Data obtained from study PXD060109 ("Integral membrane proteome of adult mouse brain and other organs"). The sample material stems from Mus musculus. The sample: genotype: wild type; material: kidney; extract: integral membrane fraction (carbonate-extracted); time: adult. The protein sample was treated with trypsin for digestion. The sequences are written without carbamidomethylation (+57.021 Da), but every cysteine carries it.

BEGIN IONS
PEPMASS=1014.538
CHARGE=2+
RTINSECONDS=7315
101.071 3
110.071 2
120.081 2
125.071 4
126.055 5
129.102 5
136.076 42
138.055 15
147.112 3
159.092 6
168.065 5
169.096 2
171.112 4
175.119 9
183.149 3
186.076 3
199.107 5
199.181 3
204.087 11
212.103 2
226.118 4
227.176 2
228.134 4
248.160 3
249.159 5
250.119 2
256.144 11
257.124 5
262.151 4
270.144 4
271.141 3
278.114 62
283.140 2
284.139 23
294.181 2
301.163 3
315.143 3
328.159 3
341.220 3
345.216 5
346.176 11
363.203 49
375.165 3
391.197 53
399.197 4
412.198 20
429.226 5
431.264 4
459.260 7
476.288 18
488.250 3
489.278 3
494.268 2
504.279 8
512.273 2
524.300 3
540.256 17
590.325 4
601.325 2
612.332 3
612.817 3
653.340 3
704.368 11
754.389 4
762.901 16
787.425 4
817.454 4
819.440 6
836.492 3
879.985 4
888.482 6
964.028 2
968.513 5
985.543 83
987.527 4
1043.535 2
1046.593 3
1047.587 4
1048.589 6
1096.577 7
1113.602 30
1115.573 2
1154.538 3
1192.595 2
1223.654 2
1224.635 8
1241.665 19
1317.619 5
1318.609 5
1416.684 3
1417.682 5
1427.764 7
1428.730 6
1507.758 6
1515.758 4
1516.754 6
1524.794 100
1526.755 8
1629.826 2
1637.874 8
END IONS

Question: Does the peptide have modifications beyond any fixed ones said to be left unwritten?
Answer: No, there is none to report.

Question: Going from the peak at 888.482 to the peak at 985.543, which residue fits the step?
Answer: Between the peaks lies a gap of 97.061, matching proline (P), for which the residue mass is 97.053.

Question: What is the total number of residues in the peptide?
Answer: Length: 18 residues.

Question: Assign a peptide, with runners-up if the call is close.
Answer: GGYILPWQQPALNTNLSR
Certainty: confident, 99%

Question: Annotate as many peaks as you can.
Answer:
101.071 immonium Q
136.076 immonium Y
159.092 immonium W
169.096 internal PA
175.119 y1
199.181 internal IL-CO
226.118 internal QP
227.176 internal IL
228.134 internal LN
250.119 a3
256.144 internal PW-CO
257.124 internal QQ
262.151 y2
278.114 b3
284.139 internal PW
315.143 internal WQ
363.203 a4
391.197 b4
412.198 internal PWQ
476.288 a5
489.278 y4
504.279 b5
540.256 internal PWQQ
590.325 y5
612.332 y11-H2O^2
612.817 y11-NH3^2
704.368 y6
754.389 y13-NH3^2
762.901 y13^2
817.454 y7
819.440 y14^2
888.482 y8
968.513 y9-NH3
985.543 y9
1043.535 b9
1096.577 y10-NH3
1113.602 y10
1223.654 y11-H2O
1224.635 y11-NH3
1241.665 y11
1507.758 y13-NH3
1524.794 y13
1637.874 y14

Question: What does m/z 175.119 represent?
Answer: Assignment for m/z 175.119: y1, i.e. the last residue (R), charge 1+.

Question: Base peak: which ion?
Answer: Peak at m/z 1524.794, assigned y13: the last 13 residues (PWQQPALNTNLSR), charge 1+.